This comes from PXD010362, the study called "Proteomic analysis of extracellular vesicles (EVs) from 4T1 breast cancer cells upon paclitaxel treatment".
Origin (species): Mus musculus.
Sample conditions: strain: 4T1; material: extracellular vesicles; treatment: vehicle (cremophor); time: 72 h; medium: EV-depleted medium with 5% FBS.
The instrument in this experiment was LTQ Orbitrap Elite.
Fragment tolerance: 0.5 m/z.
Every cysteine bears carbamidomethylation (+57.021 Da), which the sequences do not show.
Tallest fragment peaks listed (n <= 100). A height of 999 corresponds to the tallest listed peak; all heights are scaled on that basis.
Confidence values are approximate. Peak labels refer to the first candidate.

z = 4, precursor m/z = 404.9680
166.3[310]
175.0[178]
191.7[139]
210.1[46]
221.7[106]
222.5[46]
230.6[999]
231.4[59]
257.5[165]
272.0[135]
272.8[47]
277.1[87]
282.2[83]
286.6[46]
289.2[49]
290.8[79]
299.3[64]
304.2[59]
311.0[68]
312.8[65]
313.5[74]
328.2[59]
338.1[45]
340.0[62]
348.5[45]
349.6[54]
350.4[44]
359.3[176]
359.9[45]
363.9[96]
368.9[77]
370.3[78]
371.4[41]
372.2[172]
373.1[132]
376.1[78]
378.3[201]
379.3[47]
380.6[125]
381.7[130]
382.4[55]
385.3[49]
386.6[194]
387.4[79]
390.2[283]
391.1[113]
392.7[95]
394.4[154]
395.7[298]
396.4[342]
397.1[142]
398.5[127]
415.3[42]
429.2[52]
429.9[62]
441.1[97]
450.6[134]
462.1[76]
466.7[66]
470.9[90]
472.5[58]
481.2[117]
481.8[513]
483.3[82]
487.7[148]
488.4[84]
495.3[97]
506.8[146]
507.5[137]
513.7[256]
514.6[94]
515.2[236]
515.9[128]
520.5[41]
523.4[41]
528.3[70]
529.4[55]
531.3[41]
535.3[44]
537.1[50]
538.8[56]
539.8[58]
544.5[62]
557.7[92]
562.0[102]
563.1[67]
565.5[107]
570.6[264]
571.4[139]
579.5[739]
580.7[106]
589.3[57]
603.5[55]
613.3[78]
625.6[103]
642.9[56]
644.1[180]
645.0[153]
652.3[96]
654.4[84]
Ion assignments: no assignments
Possible peptides: no confident match
Observed mass: 1615.843 Da